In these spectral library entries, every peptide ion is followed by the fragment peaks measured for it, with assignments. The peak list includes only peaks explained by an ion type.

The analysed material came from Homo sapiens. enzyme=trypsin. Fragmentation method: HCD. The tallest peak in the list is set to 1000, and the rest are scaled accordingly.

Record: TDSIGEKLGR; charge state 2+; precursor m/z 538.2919
112.087 76 (immonium R-NH3)
171.113 108 (IG internal)
173.129 102 (SI-CO internal)
175.119 431 (y1)
201.123 93 (SI internal)
217.082 291 (b2)
232.141 193 (y2)
286.104 215 (b3-H2O)
300.155 201 (IGE internal)
304.114 319 (b3)
386.738 269 (y7^2)
430.254 617 (y8^2)
473.319 110 (y4)
487.769 178 (y9^2)
529.289 431 (prec-H2O^2)
659.385 1000 (y6)
772.473 83 (y7)
859.503 293 (y8)
Confidence: 0.99

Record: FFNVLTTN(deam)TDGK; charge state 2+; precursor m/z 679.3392
120.081 1000 (immonium F)
129.103 233 (y1-H2O)
130.087 122 (y1-NH3)
147.113 184 (y1)
186.124 209 (y2-H2O)
204.135 166 (y2)
214.119 95 (NV internal)
262.119 110 (FN internal)
267.150 465 (a2)
295.145 216 (b2)
319.163 93 (y3)
361.189 74 (FNV internal)
409.188 254 (b3)
420.210 255 (y4)
535.237 219 (y5)
636.286 152 (y6)
737.333 237 (y7)
850.418 284 (y8)
Confidence: 0.99

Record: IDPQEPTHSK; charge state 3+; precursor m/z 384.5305
110.073 385 (immonium H)
129.104 190 (y1-H2O)
147.115 99 (y1)
198.126 181 (PQ-CO internal)
201.126 750 (a2)
226.122 696 (PQ internal)
229.121 559 (b2)
234.148 291 (y2)
258.112 76 (QE internal)
355.167 382 (PQE internal)
371.209 274 (y3)
405.198 89 (y7-NH3^2)
454.246 67 (y4-H2O)
462.237 428 (y8^2)
472.262 75 (y4)
551.300 80 (y5-H2O)
569.313 1000 (y5)
680.342 376 (y6-H2O)
698.357 472 (y6)
808.404 84 (y7-H2O)
809.387 391 (y7-NH3)
826.419 270 (y7)
Confidence: 0.99

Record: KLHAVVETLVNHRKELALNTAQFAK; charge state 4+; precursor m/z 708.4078
110.072 490 (immonium H)
120.081 235 (immonium F)
129.103 1000 (y1-H2O)
130.087 225 (y1-NH3)
147.113 314 (y1)
181.109 146 (HA-CO internal)
209.104 593 (HA internal)
215.139 108 (TL internal)
218.150 233 (y2)
224.176 164 (b2-H2O)
225.160 104 (b2-NH3)
242.186 221 (b2)
251.151 355 (LH internal)
308.172 187 (HAV internal)
322.189 225 (LHA internal)
361.235 281 (b3-H2O)
365.219 373 (y3)
379.246 220 (b3)
407.240 130 (HAVV internal)
450.284 100 (b4)
476.252 134 (y4-NH3)
493.279 148 (y4)
549.352 117 (b5)
564.316 351 (y5)
665.363 400 (y6)
745.432 119 (y13^2)
777.463 107 (b7)
779.406 738 (y7)
878.506 138 (b8)
892.491 190 (y8)
963.521 187 (y9)
991.596 125 (b9)
Confidence: 0.99

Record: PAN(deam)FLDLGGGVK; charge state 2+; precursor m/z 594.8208
120.081 541 (immonium F)
129.103 568 (y1-H2O)
130.087 301 (y1-NH3)
141.103 975 (a2)
147.113 511 (y1)
169.098 507 (b2)
284.125 1000 (b3)
360.227 156 (y4)
403.199 262 (a4)
417.248 322 (y5)
431.191 219 (b4)
530.331 547 (y6)
645.359 442 (y7)
758.443 411 (y8)
905.510 396 (y9)
1020.539 674 (y10)
1091.578 575 (y11)
Confidence: 0.99

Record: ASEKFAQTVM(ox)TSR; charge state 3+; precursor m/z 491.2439
101.071 172 (immonium Q)
120.081 164 (immonium F)
131.082 188 (a2)
159.077 152 (b2)
175.119 165 (y1)
189.087 95 (TS internal)
240.134 304 (EK-H2O internal)
258.144 235 (EK internal)
262.151 99 (y2)
305.157 117 (y5^2)
363.198 319 (y3)
423.214 142 (b8-H2O^2)
446.236 711 (y4-CH4SO)
485.247 102 (prec-H2O^3)
510.234 1000 (y4)
545.304 201 (y5-CH4SO)
609.311 553 (y5)
634.319 133 (b6)
646.348 163 (y6-CH4SO)
700.849 116 (y12^2)
710.348 190 (y6)
762.380 93 (b7)
845.419 212 (b8-H2O)
863.434 138 (b8)
Confidence: 0.99